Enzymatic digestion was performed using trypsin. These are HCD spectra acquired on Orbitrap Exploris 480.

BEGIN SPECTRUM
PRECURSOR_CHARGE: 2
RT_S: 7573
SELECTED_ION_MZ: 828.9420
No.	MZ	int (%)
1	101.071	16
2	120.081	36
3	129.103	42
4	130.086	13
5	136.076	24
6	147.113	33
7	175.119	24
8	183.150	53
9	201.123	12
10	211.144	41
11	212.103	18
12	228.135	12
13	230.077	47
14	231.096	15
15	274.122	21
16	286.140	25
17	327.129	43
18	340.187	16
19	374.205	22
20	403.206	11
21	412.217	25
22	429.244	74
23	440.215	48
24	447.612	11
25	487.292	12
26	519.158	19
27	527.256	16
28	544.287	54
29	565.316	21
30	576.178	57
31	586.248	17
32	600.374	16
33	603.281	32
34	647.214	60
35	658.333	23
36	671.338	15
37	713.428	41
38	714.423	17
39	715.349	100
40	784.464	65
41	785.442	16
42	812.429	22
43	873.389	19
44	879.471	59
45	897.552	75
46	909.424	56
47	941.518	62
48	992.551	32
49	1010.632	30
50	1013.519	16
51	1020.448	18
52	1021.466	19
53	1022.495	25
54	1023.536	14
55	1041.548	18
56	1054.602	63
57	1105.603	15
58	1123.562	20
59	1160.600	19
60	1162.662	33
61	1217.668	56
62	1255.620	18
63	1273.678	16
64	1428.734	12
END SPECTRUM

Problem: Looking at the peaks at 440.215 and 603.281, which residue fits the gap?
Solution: With a residue mass of 163.063, tyrosine (Y) matches the gap of 163.066.

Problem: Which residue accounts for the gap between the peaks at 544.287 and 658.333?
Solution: The gap amounts to 114.046; the matching residue is asparagine (N) at residue mass 114.043.

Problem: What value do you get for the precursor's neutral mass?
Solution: 1655.869 Da, which is the difference m/z − 1.00728 multiplied by 2.

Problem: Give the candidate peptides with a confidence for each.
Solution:
- DNPLYILLGNPNWK, secure, 99%

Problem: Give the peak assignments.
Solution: y1-H2O (129.103), y1-NH3 (130.086), imm. Y (136.076), y1 (147.113), b2 (230.077), b3 (327.129), int PLY (374.205), a4 (412.217), b4 (440.215), int PLYI (487.292), y4-NH3 (527.256), y4 (544.287), b5-NH3 (586.248), int PLYIL (600.374), b5 (603.281), y5 (658.333), y6 (715.349), b7-NH3 (812.429), y8 (941.518), y9 (1054.602), y10 (1217.668)

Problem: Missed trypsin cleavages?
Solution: Missed cleavages: none.

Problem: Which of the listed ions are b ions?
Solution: b2, b3, b4 and b5.

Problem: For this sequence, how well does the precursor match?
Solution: Theory gives m/z 828.9408; the error is then +1.4 ppm.

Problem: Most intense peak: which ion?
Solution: m/z 715.349 is assigned as y6, that is, the last 6 residues (GNPNWK), charge 1+.